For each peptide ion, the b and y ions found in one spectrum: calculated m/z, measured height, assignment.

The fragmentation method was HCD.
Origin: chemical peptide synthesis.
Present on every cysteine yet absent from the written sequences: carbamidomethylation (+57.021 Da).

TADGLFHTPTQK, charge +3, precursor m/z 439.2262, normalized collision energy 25
147.1128	65 y1
173.0921	277 b2
275.1714	19 y2
287.6634	4 y5 2+
288.1190	28 b3
345.1405	5 b4
356.1928	45 y6 2+
371.6796	8 b7 2+
376.2191	17 y3
422.2034	7 b8 2+
429.7271	105 y7 2+
458.2245	4 b5
473.2718	118 y4
486.2691	26 y8 2+
514.7798	243 y9 2+
572.2933	999 y10 2+
574.3195	119 y5
607.8118	415 y11 2+
711.3784	91 y6
742.3519	18 b7
858.4468	64 y7
940.4523	5 b9
1028.5524	3 y9
1041.5000	2 b10

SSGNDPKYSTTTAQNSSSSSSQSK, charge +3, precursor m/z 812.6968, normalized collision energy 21
147.1128	72 y1
175.0713	48 b2
234.1448	311 y2
346.1357	59 b4
362.2034	104 y3
449.2354	200 y4
461.1627	491 b5
499.7229	136 y10 2+
519.2303	23 b10 2+
536.2675	226 y5
558.2155	12 b6
563.7522	450 y11 2+
569.7542	85 b11 2+
599.2708	294 y12 2+
620.2780	250 b12 2+
623.2995	357 y6
649.7946	186 y13 2+
655.7966	410 b13 2+
686.3104	45 b7
700.3184	66 y14 2+
710.3315	537 y7
719.8259	999 b14 2+
750.8423	44 y15 2+
776.8474	813 b15 2+
794.3583	41 y16 2+
797.3635	907 y8
820.3633	857 b16 2+
849.3737	66 b8
863.8794	144 b17 2+
875.8900	27 y17 2+
884.3956	869 y9
907.3954	81 b18 2+
936.4058	50 b9
950.9114	76 b19 2+
988.4638	276 y19 2+
994.4274	55 b20 2+
998.4385	895 y10
1037.4534	100 b10
1037.9435	38 b21 2+
1045.9773	32 y20 2+
1101.9727	105 b22 2+
1126.4971	483 y11
1131.5095	43 y22 2+
1138.5011	156 b11
1145.4888	42 b23 2+
1197.5342	148 y12
1239.5488	155 b12
1298.5819	51 y13
1310.5859	244 b13
1399.6295	10 y14
1438.6445	68 b14

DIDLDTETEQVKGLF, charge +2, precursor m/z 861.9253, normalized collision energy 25
166.0863	415 y1
229.1183	306 b2
279.1703	127 y2
336.1918	53 y3
344.1452	999 b3
457.2293	217 b4
464.2867	517 y4
563.3552	155 y5
572.2562	134 b5
673.3039	137 b6
691.4138	86 y6
722.8438	284 b13 2+
779.3857	156 b14 2+
802.3465	65 b7
820.4564	99 y7
921.5040	266 y8
1050.5466	188 y9
1151.5942	207 y10
1160.4954	101 b10
1259.5637	132 b11
1266.6212	220 y11
1444.6802	101 b13
1494.7322	75 y13

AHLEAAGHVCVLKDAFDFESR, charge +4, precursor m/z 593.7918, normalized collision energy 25
175.1190	29 y1
209.1033	767 b2
226.1186	12 b4 2+
262.1510	191 y2
322.1874	195 b3
391.1936	62 y3
394.1959	266 b8 2+
400.6823	38 y6 2+
443.7301	103 b9 2+
451.2299	51 b4
501.2575	110 b14 3+
522.2671	29 b5
523.7454	59 b10 2+
524.9366	130 b15 3+
529.2608	65 y13 3+
538.2620	219 y4
557.7618	51 y9 2+
573.2797	114 b11 2+
573.9594	79 b16 3+
574.9471	74 y14 3+
593.3042	439 b6
612.3017	166 b17 3+
614.3038	40 y10 2+
617.6333	58 y16 3+
629.8217	82 b12 2+
641.3124	150 y17 3+
650.3256	70 b7
653.2889	272 y5
661.3245	35 b18 3+
663.8381	54 y11 2+
684.3265	283 y18 3+
704.3387	74 b19 3+
722.0212	999 y19 3+
743.8534	250 y12 2+
751.3826	39 b14 2+
787.3846	58 b8
793.3876	126 y13 2+
800.3574	117 y6
871.3945	61 y7
890.4278	39 y15 2+
925.9464	29 y16 2+
961.4649	76 y17 2+
986.4214	70 y8

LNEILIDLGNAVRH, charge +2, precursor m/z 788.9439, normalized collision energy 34
156.0768	95 y1
228.1343	452 b2
312.1779	62 y2
357.1768	999 b3
383.7196	8 y7 2+
411.2463	39 y3
441.2330	6 y8 2+
470.2609	324 b4
482.2834	39 y4
497.7751	17 y9 2+
554.3171	21 y10 2+
583.3450	86 b5
596.3263	49 y5
610.8591	16 y11 2+
653.3478	252 y6
675.3804	14 y12 2+
696.4291	10 b6
732.4019	12 y13 2+
766.4318	322 y7
811.4560	13 b7
881.4588	420 y8
924.5400	4 b8
994.5428	400 y9
1107.6270	443 y10
1220.7109	96 y11
1349.7535	56 y12
1421.8110	15 b13
1463.7965	3 y13